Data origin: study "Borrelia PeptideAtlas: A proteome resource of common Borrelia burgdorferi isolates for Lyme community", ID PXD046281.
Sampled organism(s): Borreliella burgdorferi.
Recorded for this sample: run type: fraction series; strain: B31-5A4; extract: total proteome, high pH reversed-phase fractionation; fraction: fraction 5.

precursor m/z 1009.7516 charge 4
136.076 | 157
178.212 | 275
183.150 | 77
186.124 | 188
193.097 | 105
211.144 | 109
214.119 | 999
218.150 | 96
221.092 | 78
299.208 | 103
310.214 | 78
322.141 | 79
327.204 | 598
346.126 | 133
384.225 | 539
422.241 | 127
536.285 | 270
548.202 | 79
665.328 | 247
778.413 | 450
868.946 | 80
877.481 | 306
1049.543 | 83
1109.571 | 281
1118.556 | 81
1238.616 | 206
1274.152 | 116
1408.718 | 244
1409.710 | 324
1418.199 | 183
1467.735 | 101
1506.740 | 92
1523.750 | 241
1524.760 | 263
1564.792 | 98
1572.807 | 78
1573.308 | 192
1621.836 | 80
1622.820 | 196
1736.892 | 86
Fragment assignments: nothing assigned
Candidates: unidentified